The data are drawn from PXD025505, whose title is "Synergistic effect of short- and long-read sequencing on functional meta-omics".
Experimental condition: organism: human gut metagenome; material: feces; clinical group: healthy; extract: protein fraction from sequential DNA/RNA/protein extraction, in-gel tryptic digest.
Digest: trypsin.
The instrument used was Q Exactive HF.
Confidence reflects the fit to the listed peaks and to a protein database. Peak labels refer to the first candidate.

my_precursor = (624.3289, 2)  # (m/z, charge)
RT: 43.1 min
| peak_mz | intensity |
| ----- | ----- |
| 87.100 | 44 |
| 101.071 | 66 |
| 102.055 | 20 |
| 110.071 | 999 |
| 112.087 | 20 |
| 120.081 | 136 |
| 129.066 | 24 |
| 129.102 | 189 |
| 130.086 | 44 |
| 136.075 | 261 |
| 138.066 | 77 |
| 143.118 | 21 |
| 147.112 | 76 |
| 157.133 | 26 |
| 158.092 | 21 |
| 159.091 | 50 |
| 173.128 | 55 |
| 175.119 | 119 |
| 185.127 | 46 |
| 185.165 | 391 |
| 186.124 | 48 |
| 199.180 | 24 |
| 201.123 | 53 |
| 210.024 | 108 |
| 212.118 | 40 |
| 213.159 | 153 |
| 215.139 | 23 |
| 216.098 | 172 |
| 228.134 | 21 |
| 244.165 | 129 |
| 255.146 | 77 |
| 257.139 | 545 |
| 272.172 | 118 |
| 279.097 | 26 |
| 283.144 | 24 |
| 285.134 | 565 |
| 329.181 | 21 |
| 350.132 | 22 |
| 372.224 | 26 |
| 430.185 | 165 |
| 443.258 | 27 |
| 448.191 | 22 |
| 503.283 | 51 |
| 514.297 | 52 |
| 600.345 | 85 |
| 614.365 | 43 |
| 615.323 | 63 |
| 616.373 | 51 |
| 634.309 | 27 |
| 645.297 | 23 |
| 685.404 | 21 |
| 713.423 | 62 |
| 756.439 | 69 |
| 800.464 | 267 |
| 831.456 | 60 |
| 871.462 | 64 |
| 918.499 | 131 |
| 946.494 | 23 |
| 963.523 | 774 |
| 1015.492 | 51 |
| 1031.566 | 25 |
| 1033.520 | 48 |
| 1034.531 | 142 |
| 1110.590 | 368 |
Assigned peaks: 175.119 is y1 +R, 272.172 is y2 +P, 600.345 is y5 +TQV, 713.423 is y6 +L, 800.464 is y7 +S, 963.523 is y8 +Y, 1110.590 is y9 +F, 285.134 is b2 +HF, 158.092 is y1-NH3, 255.146 is y2-NH3, 946.494 is y8-NH3, 430.185 is b3-H2O, 257.139 is a2, 615.323 is parent-H2O++, 173.128 is internal-SL-CO, 201.123 is internal-SL, 215.139 is internal-LT, 228.134 is internal-QV, 329.181 is internal-TQV, 101.071 is immonium Q, 110.071 is immonium H, 112.087 is immonium R-NH3, 120.081 is immonium F, 136.075 is immonium Y
Suggested sequence: HFYSLTQVPR (prob. 0.99)
Molecular formula: C58H86N16O15; Monoisotopic mass: 1246.6459 Da; Error: -2.1 ppm; Precursor neutral mass: 1246.643 Da